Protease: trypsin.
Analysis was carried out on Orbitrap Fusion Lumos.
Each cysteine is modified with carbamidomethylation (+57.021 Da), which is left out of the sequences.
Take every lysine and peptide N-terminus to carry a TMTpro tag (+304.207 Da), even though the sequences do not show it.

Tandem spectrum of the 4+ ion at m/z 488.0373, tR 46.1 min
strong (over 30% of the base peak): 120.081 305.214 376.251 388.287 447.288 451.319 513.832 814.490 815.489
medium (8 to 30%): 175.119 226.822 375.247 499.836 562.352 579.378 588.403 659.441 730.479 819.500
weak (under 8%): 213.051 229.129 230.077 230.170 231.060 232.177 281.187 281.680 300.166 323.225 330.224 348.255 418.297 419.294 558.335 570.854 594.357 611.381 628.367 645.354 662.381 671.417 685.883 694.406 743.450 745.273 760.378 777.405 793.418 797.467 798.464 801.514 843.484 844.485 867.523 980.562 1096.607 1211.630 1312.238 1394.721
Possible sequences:
  AAFKNDDQK, probability 0.99
PTMs: only the fixed ones
Calculated monoisotopic mass: 1948.1200 Da
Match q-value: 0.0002
Order not fixed by the main ion series: none
Ions assigned:
120.081 immonium F
230.077 ND internal
231.060 DD internal
281.680 y2-NH3(2+)
305.214 intact tag
348.255 a1
376.251 b1
419.294 a2
447.288 b2
451.319 y1
513.832 b4(2+)
562.352 y2-NH3
570.854 b5(2+)
579.378 y2
594.357 b3
628.367 b6(2+)
662.381 KND internal
685.883 b7(2+)
694.406 y3
777.405 KNDD internal
Probable second peptide in the scan: LAVAAAR (2+, m/z 488.32): y1 175.119, y6 558.335, b3 588.403, b4 659.441, b5 730.479, b6 801.514